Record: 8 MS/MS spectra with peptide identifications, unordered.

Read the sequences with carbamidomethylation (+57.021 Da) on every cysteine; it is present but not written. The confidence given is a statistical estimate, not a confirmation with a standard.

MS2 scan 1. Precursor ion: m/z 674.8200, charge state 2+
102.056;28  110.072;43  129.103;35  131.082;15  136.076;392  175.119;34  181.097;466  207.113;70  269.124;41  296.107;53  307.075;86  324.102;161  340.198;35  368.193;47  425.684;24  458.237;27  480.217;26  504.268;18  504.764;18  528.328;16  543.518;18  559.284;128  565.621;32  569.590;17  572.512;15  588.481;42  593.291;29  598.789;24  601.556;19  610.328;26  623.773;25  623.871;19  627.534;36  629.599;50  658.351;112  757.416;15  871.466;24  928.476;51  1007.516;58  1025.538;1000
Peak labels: 458.237 y4, 559.284 y5, 658.351 y6, 757.416 y7, 871.466 y8, 928.476 y9, 1025.538 y10, 593.291 y11^2+, 324.102 b2, 129.103 y1-18, 504.268 y10-18^2+, 504.764 y10-17^2+, 296.107 a2, 269.124 int PGN, 368.193 int PGNV, 110.072 immonium H, 136.076 immonium Y
Interpretation: YCPGNVVTSSHK - 99%
Formula: C57H89N17O19S
Calculated monoisotopic mass: 1347.6241 Da
Protein: Flagellum targeting protein kharon1 (Tb10.6k15.1500, Q38A80)
Protein's organism: Trypanosoma brucei
Observed mass: 1347.625 Da

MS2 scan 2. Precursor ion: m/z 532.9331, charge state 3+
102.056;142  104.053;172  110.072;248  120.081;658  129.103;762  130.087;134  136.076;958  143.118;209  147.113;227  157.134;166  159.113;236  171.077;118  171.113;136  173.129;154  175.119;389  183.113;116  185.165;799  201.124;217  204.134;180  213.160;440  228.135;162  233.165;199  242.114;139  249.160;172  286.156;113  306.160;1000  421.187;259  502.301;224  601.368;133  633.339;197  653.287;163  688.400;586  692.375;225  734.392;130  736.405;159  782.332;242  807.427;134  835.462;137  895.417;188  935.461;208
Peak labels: 175.119 y1, 306.160 y2, 421.187 y3, 633.339 y5, 734.392 y6, 102.056 immonium E, 104.053 immonium M, 136.076 immonium Y
Interpretation: VKEVEYDTVLDMR - 90%
Formula: C69H113N17O24S
Calculated monoisotopic mass: 1595.7865 Da
Protein: AMP deaminase (Tb09.211.1320, Q38E23)
Protein's organism: Trypanosoma brucei
Observed mass: 1595.777 Da

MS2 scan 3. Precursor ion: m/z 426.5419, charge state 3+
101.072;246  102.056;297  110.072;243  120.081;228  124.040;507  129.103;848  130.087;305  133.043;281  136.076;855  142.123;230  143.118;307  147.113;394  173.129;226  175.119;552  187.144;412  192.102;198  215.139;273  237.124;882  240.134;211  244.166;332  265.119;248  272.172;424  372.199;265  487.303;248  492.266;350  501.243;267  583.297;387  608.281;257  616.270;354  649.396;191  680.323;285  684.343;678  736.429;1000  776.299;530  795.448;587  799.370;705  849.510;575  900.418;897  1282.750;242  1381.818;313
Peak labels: 175.119 y1, 272.172 y2, 583.297 y5, 684.343 y6, 799.370 y7, 900.418 y8, 215.139 b2, 187.144 a2, 110.072 immonium H, 136.076 immonium Y
Interpretation: ITYTDTSSHPR - 99%
Formula: C54H84N16O20
Calculated monoisotopic mass: 1276.6048 Da
Protein: Calpain-like cysteine peptidase, putative (Tb11.01.5800, Q382B6)
Protein's organism: Trypanosoma brucei
Observed mass: 1276.604 Da

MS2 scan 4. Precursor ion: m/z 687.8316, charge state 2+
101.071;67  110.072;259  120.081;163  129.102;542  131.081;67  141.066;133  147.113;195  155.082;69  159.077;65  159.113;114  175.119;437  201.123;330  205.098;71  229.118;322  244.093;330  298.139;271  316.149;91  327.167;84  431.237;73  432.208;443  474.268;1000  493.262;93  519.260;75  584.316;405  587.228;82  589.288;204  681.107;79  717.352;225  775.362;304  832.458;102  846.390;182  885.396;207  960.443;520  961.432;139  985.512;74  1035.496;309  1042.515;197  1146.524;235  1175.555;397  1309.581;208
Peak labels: 175.119 y1, 474.268 y4, 589.288 y5, 717.352 y6, 846.390 y7, 960.443 y8, 1146.524 y10, 229.118 b2, 316.149 b3, 298.139 b3-18, 201.123 a2, 244.093 int NE, 101.071 immonium Q
Interpretation: VESVNEQDPTTR - 99%
Formula: C55H91N17O24
Calculated monoisotopic mass: 1373.6423 Da
Protein: FAM91 N-terminal domain-containing protein (TB927.1.4740, Q4GYA4)
Protein's organism: Trypanosoma brucei
Observed mass: 1373.649 Da

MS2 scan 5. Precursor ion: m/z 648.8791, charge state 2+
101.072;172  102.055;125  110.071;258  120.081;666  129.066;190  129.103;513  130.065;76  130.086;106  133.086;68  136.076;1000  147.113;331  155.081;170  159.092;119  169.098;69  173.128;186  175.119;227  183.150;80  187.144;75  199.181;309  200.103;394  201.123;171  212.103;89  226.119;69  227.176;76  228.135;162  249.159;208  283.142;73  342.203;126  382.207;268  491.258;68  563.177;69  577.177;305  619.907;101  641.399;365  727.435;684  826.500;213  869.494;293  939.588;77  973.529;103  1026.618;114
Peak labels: 147.113 y1, 727.435 y7, 826.500 y8, 939.588 y9, 1026.618 y10, 129.066 b2, 200.103 b3, 129.103 y1-18, 130.086 y1-17, 201.123 y2-17, 101.072 a2, 342.203 int LLD
Interpretation: GAAASLVPLLDAAK - 99%
Formula: C58H101N15O18
Calculated monoisotopic mass: 1295.7449 Da
Protein: Nucleoside phosphatase, putative (Tb08.10J17.520, D6XLB5)
Protein's organism: Trypanosoma brucei
Observed mass: 1295.744 Da

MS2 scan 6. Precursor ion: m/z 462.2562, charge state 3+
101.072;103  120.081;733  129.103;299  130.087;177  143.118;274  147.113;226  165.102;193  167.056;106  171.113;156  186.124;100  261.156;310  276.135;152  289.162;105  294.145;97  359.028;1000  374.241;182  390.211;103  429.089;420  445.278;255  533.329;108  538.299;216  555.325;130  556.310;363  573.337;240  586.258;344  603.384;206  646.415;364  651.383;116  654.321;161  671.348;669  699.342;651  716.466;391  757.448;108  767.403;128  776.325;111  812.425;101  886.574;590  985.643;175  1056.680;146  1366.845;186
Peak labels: 147.113 y1, 261.156 y3, 374.241 y4, 445.278 y5, 573.337 y6, 586.258 b5, 699.342 b6, 812.425 b7, 129.103 y1-18, 130.087 y1-17, 186.124 y2-18, 556.310 y6-17, 671.348 a6, 101.072 immonium Q
Interpretation: ADRENLLQALGGK - 99%
Formula: C58H101N19O20
Calculated monoisotopic mass: 1383.7470 Da
Protein: Uncharacterized protein (Tb10.61.2190, Q388F0)
Protein's organism: Trypanosoma brucei
Observed mass: 1383.747 Da

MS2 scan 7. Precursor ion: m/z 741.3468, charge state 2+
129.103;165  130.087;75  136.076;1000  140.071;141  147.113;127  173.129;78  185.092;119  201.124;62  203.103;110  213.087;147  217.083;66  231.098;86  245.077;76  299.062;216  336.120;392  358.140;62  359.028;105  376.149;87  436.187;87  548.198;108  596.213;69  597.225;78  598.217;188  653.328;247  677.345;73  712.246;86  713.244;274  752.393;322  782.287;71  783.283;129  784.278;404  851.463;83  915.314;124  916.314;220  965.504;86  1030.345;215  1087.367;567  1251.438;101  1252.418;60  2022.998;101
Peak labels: 147.113 y1, 653.328 y6, 752.393 y7, 851.463 y8, 965.504 y9, 245.077 b2, 129.103 y1-18, 130.087 y1-17, 217.083 a2, 136.076 immonium Y
Interpretation: DENSANVVGGQTYK - 90%
Formula: C61H96N18O25
Calculated monoisotopic mass: 1480.6794 Da
Protein: Amastin-like protein (Tb11.01.0100, Q384H3)
Protein's organism: Trypanosoma brucei
Observed mass: 1480.679 Da

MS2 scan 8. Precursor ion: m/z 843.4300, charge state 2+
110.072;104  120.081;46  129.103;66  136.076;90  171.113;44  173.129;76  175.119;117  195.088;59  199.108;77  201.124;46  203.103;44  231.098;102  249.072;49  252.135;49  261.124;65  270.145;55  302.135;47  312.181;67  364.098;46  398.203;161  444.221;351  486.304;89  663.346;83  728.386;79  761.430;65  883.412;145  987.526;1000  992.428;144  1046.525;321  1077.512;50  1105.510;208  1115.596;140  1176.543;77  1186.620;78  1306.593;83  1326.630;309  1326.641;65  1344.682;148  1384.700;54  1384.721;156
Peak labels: 175.119 y1, 486.304 y4, 761.430 y6, 987.526 y8, 1115.596 y9, 1186.620 y10, 1384.721 y12, 728.386 y13^2+, 231.098 b2, 302.135 b3, 203.103 a2, 252.135 int APT-18, 270.145 int APT, 398.203 int PTAQ, 120.081 immonium F
Interpretation: TEAPTAQPEFQPTLR - 99%
Formula: C74H116N20O25
Calculated monoisotopic mass: 1684.8420 Da
Protein: RRM domain-containing protein (Tb03.27F10.290, Q57WY6)
Protein's organism: Trypanosoma brucei
Observed mass: 1684.845 Da

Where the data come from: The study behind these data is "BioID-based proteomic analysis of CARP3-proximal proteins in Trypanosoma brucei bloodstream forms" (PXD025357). Material from Trypanosoma brucei was analysed. Peptides were generated by digestion with trypsin. Spectrometer: Q Exactive. Fragment m/z values are singly charged equivalents where a charge could be assigned, and as recorded otherwise.